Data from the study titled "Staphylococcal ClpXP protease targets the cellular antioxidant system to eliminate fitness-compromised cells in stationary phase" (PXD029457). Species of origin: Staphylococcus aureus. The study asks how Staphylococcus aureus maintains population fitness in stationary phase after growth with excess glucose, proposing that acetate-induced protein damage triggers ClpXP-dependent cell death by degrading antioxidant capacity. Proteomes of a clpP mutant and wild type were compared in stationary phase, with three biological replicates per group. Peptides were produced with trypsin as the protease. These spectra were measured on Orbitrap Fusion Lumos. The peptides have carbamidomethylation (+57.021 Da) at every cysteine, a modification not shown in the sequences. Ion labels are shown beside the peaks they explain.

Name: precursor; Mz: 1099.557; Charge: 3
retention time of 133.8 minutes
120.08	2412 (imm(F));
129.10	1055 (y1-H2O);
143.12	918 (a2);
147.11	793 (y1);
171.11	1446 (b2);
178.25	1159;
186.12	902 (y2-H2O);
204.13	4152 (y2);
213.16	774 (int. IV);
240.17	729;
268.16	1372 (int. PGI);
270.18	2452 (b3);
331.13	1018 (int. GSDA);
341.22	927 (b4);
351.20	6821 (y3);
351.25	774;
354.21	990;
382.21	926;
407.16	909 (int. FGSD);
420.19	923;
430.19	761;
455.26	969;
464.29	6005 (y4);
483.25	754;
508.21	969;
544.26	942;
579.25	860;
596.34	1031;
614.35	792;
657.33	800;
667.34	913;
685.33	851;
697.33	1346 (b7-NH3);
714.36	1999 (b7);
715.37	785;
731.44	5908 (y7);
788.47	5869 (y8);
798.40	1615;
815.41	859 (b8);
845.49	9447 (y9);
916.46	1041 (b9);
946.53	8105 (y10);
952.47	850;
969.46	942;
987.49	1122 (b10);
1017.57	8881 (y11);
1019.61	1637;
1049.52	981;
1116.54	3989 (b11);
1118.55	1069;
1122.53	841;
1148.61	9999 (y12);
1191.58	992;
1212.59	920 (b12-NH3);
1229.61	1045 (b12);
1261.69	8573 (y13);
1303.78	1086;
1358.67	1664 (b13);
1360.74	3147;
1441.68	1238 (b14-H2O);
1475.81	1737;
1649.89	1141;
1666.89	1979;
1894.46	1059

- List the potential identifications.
  * GIVAQNMTTAEIETFGSDAVIMATGGPGIIFGK | 99%

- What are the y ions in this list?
  y1, y2, y3, y4, y7, y8, y9, y10, y11, y12 and y13.

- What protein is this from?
  succinate dehydrogenase (sdhA, A0A844R4Z4), residues 187 to 219; number of other genes with the same peptide: 3.